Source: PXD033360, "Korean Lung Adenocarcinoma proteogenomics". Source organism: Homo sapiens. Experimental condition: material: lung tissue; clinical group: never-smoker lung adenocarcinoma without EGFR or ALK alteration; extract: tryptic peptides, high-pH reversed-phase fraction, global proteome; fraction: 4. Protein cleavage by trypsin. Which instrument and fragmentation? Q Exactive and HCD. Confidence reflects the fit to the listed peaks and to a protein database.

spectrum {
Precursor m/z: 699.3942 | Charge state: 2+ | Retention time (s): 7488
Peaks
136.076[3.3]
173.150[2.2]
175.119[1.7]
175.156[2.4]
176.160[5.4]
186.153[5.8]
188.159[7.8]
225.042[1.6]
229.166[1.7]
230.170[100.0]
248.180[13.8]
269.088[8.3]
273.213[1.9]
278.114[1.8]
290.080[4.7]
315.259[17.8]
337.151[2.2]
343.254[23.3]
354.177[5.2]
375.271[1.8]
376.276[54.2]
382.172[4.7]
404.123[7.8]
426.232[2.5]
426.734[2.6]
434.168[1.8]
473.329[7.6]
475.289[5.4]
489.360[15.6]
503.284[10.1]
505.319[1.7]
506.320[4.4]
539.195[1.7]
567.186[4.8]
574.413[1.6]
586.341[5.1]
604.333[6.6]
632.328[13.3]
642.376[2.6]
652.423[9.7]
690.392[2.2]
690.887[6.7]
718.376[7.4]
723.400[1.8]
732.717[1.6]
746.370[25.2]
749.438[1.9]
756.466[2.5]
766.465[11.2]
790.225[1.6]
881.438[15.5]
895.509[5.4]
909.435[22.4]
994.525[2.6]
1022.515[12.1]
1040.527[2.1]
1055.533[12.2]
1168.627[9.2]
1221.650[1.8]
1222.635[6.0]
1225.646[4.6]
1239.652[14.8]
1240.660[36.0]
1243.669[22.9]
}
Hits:
- (+229.16)-LC(+57.02)ENYIK(+229.16)	secure
Mass error: -3.7 ppm
Intensity explained: 67%
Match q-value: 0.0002
Taxon: Homo sapiens
Stretches of unproven order: none
Ion assignments: 230.170 = tag ion | 376.276 = y(1) | 746.370 = b(4) | 343.254 = b(1) | 909.435 = b(5) | 315.259 = a(1) | 489.360 = y(2) | 881.438 = a(5) | 632.328 = b(3) | 1055.533 = y(6) | 1022.515 = b(6) | 766.465 = y(4) | 503.284 = b(2) | 652.423 = y(3) | 404.123 = internal C(+57.02)EN | 718.376 = a(4) | 690.887 = precursor-NH3^2+ | 604.333 = a(3) | 895.509 = y(5) | 475.289 = a(2) | 567.186 = internal C(+57.02)ENY | 290.080 = internal C(+57.02)E | 136.076 = Imm-Y | 994.525 = a(6) | 690.392 = precursor-H2O^2+ | 749.438 = y(4)-NH3 | 278.114 = internal NY